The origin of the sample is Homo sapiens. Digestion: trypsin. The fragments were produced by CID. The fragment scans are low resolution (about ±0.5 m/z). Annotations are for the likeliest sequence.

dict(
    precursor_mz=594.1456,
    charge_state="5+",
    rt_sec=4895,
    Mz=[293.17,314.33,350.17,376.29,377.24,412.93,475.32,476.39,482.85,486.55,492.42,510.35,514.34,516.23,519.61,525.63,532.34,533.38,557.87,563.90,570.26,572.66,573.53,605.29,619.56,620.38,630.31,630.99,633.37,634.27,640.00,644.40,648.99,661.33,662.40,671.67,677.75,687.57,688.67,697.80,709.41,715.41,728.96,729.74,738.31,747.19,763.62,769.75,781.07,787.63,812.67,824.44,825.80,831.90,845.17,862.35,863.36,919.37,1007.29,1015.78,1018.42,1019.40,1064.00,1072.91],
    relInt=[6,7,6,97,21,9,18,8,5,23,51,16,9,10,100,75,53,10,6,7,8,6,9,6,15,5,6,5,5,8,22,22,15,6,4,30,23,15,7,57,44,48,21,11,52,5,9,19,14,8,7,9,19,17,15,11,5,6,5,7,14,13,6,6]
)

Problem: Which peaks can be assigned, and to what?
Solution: y1 +K[TMT6plex] (376.29); y2 +V (475.32); y3 +G (532.34); y4 +E (661.33); y5 +Y (824.44); y5^2+ (412.93); y9^2+ (640.00); y10^2+ +D (697.80); y11^2+ +V (747.19); y16^2+ (1018.42); y19^3+ +PAH (781.07); b3 +[TMT6plex]-GQV (514.34); b11^2+ (687.57); b12^2+ +T (738.31); b13^2+ +V (787.63); b14^2+ +D (845.17); y4-17 (644.40); b12-18^2+ (728.96); y1 isotope (377.24); y2 isotope (476.39); y3 isotope (533.38)

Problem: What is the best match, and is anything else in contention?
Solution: [TMT6plex]-GQVLPAHTLLNTVDVELIYEGVK[TMT6plex] - 0.99